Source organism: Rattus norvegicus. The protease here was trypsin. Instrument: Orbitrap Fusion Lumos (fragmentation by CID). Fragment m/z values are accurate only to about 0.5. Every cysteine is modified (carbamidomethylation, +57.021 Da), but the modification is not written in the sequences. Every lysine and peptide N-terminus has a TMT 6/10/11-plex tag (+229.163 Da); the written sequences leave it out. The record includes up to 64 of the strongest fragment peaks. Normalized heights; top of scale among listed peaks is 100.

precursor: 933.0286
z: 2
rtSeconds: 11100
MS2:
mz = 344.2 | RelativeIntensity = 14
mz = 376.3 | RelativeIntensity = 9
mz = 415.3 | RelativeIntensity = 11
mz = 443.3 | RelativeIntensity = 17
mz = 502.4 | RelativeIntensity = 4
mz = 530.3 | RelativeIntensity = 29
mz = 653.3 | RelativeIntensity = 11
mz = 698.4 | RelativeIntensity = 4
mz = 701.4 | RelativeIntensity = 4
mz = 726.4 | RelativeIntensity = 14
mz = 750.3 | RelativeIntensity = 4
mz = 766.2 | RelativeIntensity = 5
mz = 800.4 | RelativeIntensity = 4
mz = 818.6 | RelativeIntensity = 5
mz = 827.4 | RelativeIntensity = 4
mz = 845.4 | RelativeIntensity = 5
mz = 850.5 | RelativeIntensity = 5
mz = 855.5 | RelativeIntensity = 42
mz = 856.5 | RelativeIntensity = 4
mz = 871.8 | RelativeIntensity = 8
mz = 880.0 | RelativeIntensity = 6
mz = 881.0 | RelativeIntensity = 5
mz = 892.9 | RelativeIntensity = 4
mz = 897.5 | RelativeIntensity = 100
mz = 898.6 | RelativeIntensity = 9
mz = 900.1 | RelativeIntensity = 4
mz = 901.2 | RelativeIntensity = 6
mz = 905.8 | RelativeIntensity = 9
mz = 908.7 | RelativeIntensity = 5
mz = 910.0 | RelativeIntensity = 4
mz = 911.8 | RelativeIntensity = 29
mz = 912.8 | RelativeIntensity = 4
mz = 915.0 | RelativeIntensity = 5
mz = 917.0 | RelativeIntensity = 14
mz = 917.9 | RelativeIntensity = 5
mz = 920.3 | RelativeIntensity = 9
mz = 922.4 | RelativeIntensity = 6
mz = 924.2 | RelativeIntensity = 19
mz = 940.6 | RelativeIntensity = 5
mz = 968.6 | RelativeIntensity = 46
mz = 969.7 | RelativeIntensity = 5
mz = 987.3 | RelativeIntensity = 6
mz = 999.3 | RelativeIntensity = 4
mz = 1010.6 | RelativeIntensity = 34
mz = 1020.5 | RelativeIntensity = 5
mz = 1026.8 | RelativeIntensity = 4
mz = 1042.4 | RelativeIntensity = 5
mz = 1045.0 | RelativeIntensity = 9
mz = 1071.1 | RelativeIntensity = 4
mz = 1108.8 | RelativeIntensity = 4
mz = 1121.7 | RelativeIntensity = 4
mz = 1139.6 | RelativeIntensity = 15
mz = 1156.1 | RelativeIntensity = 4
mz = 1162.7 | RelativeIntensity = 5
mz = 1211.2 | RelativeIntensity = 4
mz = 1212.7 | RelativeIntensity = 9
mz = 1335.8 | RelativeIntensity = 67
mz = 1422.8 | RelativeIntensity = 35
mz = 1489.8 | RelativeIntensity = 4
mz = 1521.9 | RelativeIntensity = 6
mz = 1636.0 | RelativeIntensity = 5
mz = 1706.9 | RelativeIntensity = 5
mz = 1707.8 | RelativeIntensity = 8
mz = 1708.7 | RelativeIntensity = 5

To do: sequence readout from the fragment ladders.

Neutral mass 1864.043 Da (precursor m/z 933.0286, 2+).

y ladder from the C-terminus, baseline water + proton = 19.018:
y1 376.3: +357.3 = K(+229.16)
y? 653.3: +277.0 = perhaps N + Y (order unknown)
y? 800.4: +147.1 = F
y? 897.5: +97.1 = P
y? 1010.6: +113.1 = L/I
y? 1139.6: +129.0 = E
y? 1335.8: +196.2 = perhaps P + V (order unknown)
y? 1422.8: +87.0 = S
y? 1521.9: +99.1 = V
From the last y ion to the whole peptide (MH+): 343.1 = N with the terminal +229.16

b series (read from the N-terminus; start 1.007, a proton):
b1 344.2: +343.2 = N with the terminal +229.16
b2 443.3: +99.1 = V
b3 530.3: +87.0 = S
b5 726.4: +196.1 = perhaps P + V (order unknown)
b6 855.5: +129.1 = E
b7 968.6: +113.1 = L/I
b9 1212.7: +244.1 = perhaps D + E, or F + P, or L/I + M, or M(+15.99) + P (order unknown)
b? 1489.8: +277.1 = perhaps N + Y (order unknown)
Gap from the last b ion to MH+ - H2O: 357.2 = K(+229.16)

Result: NVS<gap 196.1>ELPF<gap 277.1>K, incomplete where a mass is shown. Any L could be I.

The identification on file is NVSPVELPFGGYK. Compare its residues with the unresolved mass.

196.1 Da is PV, whose residues add up to 196.121.
277.1 Da is GGY, whose residues add up to 277.106.
The peptide's calculated mass is 1864.050 Da.

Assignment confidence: 0.99
Peak labels:
344.2  b1
376.3  y1
415.3  a2
443.3  b2
502.4  a3
530.3  b3
653.3  y4
698.4  a5
726.4  b5
800.4  y5
827.4  a6
855.5  b6
856.5  b6 iso1
897.5  y6
898.6  y6 iso1
924.2  p-H2O(2+)
940.6  a7
968.6  b7
969.7  b7 iso1
1010.6  y7
1121.7  y8-H2O
1139.6  y8
1212.7  b9
1335.8  y10
1422.8  y11
1489.8  b12
1521.9  y12